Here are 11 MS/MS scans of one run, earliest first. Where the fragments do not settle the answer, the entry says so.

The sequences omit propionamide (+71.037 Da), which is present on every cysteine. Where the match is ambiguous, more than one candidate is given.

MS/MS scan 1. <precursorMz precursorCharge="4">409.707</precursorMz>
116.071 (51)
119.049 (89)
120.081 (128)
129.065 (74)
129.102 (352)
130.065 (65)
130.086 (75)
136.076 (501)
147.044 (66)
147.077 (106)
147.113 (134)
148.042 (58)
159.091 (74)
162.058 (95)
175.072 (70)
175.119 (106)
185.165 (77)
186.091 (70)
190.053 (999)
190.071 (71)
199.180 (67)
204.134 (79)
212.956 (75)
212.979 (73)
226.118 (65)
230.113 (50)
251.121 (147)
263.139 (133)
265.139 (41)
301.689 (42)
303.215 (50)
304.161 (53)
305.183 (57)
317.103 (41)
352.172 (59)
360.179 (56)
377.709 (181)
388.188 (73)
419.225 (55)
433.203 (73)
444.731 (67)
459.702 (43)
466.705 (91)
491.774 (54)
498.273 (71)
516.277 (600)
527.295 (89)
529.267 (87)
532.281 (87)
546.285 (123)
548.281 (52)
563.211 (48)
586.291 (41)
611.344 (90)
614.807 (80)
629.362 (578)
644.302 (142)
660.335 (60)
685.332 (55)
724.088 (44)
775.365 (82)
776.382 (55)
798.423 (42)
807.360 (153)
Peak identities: y1-H2O 129.102 | y1-NH3 130.086 | imm. Y 136.076 | y1 147.113 | imm. W 159.091 | y2 303.215 | y6 2+ 388.188 | y7 2+ 444.731 | y4 532.281 | y9 2+ 586.291 | y10 2+ 614.807 | y5 660.335 | y6 775.365
ID: YDKGPWLDQNDRK as its M+1 isotope - 95%
Chemical formula: C72H107N21O23
Explained intensity: 22%
Bonds covered: 8 of 12

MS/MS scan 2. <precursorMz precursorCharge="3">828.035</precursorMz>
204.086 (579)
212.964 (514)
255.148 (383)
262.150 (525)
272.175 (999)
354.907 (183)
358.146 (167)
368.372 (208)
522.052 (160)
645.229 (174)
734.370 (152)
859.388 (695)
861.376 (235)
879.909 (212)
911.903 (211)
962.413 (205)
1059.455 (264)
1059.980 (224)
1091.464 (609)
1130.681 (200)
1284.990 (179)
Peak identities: y2 262.150 | a2 272.175 | y8 859.388 | y15 2+ 861.376 | y16 2+ 911.903 | y17 2+ 962.413 | y19 2+ 1091.464
ID: WIEETTAQQEM(ox)MKPGQAEDSR as its M+1 isotope - 45% / WIEETTAQQEMM(ox)KPGQAEDSR as its M+1 isotope - 45%

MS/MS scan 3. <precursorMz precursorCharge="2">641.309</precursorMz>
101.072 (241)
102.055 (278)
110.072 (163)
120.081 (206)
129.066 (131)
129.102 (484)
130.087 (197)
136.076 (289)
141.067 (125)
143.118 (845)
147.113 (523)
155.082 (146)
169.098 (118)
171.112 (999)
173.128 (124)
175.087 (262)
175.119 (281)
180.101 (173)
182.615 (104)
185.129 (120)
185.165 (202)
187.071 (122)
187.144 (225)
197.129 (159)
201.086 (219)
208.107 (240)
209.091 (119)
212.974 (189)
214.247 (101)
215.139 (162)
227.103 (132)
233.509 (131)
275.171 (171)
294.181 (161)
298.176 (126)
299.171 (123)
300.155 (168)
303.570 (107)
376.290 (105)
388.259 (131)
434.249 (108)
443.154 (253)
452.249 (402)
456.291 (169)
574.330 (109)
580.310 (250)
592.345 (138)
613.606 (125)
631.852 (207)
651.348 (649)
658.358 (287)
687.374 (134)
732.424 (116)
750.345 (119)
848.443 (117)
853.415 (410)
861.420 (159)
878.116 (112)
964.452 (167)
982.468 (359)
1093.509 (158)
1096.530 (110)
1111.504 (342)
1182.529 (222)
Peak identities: imm. Q 101.072 | imm. E 102.055 | imm. F 120.081 | y1-H2O 129.102 | y1-NH3 130.087 | a2 143.118 | y1 147.113 | b2 171.112 | internal AE 201.086 | y2 294.181 | b3 300.155 | y4 452.249 | y5 580.310 | y6 651.348 | y7 853.415 | y8-H2O 964.452 | y8 982.468 | y9 1111.504 | y10 1182.529
ID: VAEEW(ox)AQGTFK - 90%
Chemical formula: C58H84N14O19
Explained intensity: 50%
Bonds covered: 9 of 10

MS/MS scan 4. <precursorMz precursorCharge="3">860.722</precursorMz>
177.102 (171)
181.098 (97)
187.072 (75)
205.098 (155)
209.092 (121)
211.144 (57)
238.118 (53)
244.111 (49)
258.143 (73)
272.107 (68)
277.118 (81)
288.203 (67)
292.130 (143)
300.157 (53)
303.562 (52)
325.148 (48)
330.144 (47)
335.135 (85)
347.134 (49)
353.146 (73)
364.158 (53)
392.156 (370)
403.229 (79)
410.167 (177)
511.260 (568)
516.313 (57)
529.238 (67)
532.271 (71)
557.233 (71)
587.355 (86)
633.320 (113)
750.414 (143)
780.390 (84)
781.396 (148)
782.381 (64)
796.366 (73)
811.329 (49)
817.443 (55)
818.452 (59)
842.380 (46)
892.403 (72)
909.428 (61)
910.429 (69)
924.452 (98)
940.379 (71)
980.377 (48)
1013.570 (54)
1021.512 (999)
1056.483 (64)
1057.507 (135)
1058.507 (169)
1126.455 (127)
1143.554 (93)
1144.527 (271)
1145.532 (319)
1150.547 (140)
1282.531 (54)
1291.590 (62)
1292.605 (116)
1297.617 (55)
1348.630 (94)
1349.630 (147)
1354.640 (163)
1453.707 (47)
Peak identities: internal GF-CO 177.102 | internal EG 187.072 | internal GF 205.098 | internal PC-CO 244.111 | internal PC 272.107 | internal FE 277.118 | y2 288.203 | b2 292.130 | internal AEV 300.157 | internal YGGN 392.156 | y8 2+ 511.260 | y4 516.313 | y5 587.355 | y6 750.414 | b7 811.329 | y7 924.452 | b8 940.379 | b9-NH3 980.377 | y8 1021.512 | b10 1126.455 | y20 2+ 1144.527 | y9 1150.547 | b12 1282.531 | y10 1297.617 | y11 1354.640 | y12 1453.707
ID: YQYGGNQEGEVGFEPCYAEVLR as its M+1 isotope - 99%
Chemical formula: C114H163N29O38S
Explained intensity: 56%
Bonds covered: 13 of 21

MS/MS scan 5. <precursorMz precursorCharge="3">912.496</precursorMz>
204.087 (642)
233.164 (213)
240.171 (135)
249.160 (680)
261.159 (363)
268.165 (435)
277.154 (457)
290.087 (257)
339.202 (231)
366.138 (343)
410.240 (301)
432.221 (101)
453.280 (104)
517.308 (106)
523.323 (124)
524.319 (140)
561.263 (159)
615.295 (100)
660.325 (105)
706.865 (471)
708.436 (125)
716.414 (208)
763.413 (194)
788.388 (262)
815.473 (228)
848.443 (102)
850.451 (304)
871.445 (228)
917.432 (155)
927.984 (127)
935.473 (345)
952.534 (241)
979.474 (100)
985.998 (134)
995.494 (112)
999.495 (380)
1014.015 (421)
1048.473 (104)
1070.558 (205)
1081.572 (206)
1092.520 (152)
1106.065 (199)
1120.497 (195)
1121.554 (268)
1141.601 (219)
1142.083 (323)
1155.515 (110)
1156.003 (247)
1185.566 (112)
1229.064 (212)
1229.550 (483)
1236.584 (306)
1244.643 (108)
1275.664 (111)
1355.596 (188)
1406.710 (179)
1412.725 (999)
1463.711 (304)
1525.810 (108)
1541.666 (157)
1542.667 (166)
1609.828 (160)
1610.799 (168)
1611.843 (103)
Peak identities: internal PAV 268.165 | internal PAVA 339.202 | internal PAVAA 410.240 | b5 453.280 | y5 517.308 | internal PAVAAL 523.323 | b6 524.319 | y13 2+ 706.865 | b8 708.436 | y7 716.414 | y14 2+ 763.413 | y8 815.473 | y25 3+ 850.451 | y16 2+ 871.445 | y17 2+ 927.984 | y9 952.534 | y19 2+ 1014.015 | y20 2+ 1070.558 | y10 1081.572 | y21 2+ 1106.065 | y22 2+ 1141.601 | y11 1244.643 | y13 1412.725 | y14 1525.810
ID: GKPAVAALGDLSELPAYEHVQAALASR as its M+1 isotope - 99%
Chemical formula: C121H196N34O38
Explained intensity: 40%
Bonds covered: 15 of 26

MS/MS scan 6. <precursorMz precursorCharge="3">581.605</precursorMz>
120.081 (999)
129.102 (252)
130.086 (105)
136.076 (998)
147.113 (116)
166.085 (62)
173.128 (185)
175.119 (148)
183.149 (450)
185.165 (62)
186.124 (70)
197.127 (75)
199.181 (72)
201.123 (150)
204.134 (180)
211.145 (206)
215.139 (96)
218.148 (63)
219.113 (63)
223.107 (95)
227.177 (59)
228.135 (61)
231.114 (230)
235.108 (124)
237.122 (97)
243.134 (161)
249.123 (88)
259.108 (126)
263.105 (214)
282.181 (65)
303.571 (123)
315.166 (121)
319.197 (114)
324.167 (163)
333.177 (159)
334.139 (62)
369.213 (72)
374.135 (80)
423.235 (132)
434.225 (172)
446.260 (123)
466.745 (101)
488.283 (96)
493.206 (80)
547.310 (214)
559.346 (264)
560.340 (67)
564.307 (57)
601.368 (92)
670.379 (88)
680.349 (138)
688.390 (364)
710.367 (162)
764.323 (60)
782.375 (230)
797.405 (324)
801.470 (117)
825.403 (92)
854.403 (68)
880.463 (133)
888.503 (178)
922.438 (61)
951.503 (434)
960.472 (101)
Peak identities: imm. F 120.081 | y1-H2O 129.102 | y1-NH3 130.086 | imm. Y 136.076 | y1 147.113 | y2-NH3 201.123 | y2 218.148 | a2 249.123 | b2-H2O 259.108 | y3 319.197 | internal DFA 334.139 | b3-H2O 374.135 | y4 434.225 | y5 547.310 | y6 710.367 | b7-H2O 764.323 | y7 797.405 | y8 960.472
ID: EFDFAATYSYLDTAK as its M+1 isotope - 99%
Chemical formula: C81H112N16O27
Explained intensity: 40%
Bonds covered: 8 of 14

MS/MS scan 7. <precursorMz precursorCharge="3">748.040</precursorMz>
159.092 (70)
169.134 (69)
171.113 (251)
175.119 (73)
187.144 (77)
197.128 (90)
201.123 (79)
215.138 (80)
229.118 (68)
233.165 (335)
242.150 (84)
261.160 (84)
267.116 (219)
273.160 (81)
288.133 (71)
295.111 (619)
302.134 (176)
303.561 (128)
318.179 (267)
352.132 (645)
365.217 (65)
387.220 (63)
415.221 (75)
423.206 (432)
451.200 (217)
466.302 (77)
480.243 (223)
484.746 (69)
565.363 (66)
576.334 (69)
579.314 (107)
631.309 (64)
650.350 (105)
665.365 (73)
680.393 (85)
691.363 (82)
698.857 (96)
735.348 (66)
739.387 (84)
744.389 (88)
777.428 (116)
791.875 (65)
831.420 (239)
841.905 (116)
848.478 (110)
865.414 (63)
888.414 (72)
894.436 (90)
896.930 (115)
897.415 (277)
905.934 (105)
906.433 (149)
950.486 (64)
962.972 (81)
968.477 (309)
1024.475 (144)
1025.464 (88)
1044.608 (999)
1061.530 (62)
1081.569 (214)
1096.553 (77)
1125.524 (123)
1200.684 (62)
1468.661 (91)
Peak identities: imm. W 159.092 | b2 171.113 | b3 318.179 | y5 576.334 | y6 691.363 | y14 2+ 841.905 | y15-H2O 2+ 896.930 | y15-NH3 2+ 897.415 | y15 2+ 905.934 | y15 2+ M+1 906.433 | y8 1024.475 | y9-CH4SO 1061.530 | y9 1125.524 | y12 1468.661
ID: AVFIQTLDDLTWM(ox)DAETKK as its M+1 isotope - 80% / AVFIQ(deam)TLDDLTWM(ox)DAETKK - 10% / AVFIQTLDDLTW(ox)MDAETKK as its M+1 isotope - 5%

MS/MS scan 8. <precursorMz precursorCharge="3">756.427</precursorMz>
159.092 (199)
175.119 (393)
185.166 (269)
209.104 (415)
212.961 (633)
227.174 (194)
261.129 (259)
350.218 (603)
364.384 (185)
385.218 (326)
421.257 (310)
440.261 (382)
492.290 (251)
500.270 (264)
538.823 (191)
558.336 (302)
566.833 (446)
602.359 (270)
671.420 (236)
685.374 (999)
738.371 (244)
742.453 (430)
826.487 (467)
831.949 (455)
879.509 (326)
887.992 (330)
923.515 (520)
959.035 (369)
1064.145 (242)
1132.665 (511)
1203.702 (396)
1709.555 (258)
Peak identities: y1 175.119 | a2 185.166 | internal HA 209.104 | b3 350.218 | b4 421.257 | y8 2+ 440.261 | b5 492.290 | y5 558.336 | y11 2+ 566.833 | y12 2+ 602.359 | y6 671.420 | b14-H2O 2+ 685.374 | y7 742.453 | y8 879.509 | y17 2+ 887.992 | y18 2+ 923.515 | y19 2+ 959.035 | y11 1132.665 | y12 1203.702
ID: LVHAALSEELAGPVHALAIQAR as its M+1 isotope - 90%
Chemical formula: C101H168N30O29
Explained intensity: 66%
Bonds covered: 10 of 21

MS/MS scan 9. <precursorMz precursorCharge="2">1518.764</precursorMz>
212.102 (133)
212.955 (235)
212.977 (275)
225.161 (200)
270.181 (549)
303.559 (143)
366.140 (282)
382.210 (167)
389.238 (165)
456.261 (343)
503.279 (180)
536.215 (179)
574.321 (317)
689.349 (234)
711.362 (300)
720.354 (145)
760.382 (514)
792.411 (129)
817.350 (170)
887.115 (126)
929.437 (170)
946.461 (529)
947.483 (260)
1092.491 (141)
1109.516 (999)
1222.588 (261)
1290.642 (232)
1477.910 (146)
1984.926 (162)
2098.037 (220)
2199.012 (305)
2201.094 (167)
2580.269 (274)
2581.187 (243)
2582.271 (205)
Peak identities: internal PN 212.102 | b3 270.181 | internal PNGL 382.210 | y3 389.238 | b4 456.261 | y4 503.279 | internal YWAD 536.215 | y5 574.321 | y6 689.349 | y7 760.382 | y8-NH3 929.437 | y8 946.461 | y9-NH3 1092.491 | y9 1109.516 | y10 1222.588 | y22 2+ 1290.642 | y16 1984.926 | y17 2098.037 | y22 2580.269
ID: GLVWPNGLTLDYEQNLIYWADANLEK as its M+1 isotope - 90%
Chemical formula: C141H207N33O42
Explained intensity: 63%
Bonds covered: 12 of 25

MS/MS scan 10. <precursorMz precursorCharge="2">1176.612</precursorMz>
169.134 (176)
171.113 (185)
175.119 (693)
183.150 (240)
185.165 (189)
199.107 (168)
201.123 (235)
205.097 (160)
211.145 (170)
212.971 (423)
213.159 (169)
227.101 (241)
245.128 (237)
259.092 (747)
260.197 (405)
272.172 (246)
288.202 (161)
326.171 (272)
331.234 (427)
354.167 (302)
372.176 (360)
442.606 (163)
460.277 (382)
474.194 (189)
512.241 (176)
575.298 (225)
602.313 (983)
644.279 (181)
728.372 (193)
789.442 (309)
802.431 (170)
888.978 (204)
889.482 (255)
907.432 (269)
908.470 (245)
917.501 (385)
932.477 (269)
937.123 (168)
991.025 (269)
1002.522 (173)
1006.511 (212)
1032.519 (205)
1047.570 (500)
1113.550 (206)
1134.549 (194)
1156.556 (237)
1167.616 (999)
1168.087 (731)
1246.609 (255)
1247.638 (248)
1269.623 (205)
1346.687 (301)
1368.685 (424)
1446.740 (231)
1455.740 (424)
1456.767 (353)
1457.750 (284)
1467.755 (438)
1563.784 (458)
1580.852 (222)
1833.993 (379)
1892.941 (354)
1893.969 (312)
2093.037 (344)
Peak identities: internal VL-CO 185.165 | internal FG 205.097 | internal VL 213.159 | b2 259.092 | y2 260.197 | y3 331.234 | b3-H2O 354.167 | b3 372.176 | y4 460.277 | y5 575.298 | y7 789.442 | y16 2+ 888.978 | y16 2+ M+1 889.482 | y17 2+ 917.501 | y18 2+ 991.025 | y19 2+ 1047.570 | y10 1156.556 | parent-H2O 2+ 1167.616 | parent-NH3 2+ 1168.087 | y11 1269.623 | y12 1368.685 | y13 1467.755 | b14 1563.784 | y14 1580.852 | y17 1833.993 | b17 1892.941 | b19 2093.037
ID: EEIFGPVLVVLETDTLDEAIK with a sodium ion in place of a proton (+21.982 Da) (unlocalised) - 90%

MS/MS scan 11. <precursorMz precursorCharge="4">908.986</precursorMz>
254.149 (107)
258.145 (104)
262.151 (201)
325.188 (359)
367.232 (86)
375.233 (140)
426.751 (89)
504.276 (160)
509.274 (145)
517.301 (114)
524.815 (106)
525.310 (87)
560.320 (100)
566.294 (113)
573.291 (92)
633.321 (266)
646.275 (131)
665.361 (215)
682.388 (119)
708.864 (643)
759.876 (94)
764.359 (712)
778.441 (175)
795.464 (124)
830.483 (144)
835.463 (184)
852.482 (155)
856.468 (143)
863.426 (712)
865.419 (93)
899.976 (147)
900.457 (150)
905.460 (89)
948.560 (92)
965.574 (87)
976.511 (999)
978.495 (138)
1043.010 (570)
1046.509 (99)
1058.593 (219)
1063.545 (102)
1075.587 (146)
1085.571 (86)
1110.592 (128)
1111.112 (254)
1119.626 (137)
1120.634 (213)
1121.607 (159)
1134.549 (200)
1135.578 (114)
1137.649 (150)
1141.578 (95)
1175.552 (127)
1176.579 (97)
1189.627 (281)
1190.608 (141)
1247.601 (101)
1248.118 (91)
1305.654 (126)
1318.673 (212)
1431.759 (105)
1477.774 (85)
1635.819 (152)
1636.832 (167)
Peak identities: internal SGL 258.145 | y2 262.151 | internal PVQ 325.188 | y3 375.233 | y4 504.276 | b5-NH3 509.274 | b6-NH3 566.294 | y5 633.321 | b7-NH3 665.361 | b7 682.388 | y6 764.359 | b8-NH3 778.441 | b8 795.464 | b9-NH3 835.463 | b9 852.482 | y7 863.426 | b10-NH3 948.560 | b10 965.574 | y8 976.511 | y9 1075.587 | b12-NH3 1120.634 | b12 1137.649 | y10 1189.627 | y22-NH3 2+ 1190.608 | y11 1318.673 | y12 1431.759 | y14 1635.819 | y14 M+1 1636.832
ID: QLGNLGVLGITAPVQYGGSGLGFLENVLVMEEISR as its M+2 isotope - 95%
Chemical formula: C162H264N42O50S
Explained intensity: 55%
Bonds covered: 17 of 34

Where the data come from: Sample source (organism): Bos taurus. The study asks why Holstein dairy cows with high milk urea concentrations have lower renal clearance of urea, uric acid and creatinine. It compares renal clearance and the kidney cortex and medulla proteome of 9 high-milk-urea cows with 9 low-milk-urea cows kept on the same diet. Sample conditions: strain: German Holstein; material: kidney cortex and medulla; medium: total mixed ration, 15% crude protein. Digested with trypsin. The instrument in this experiment was Q Exactive HF.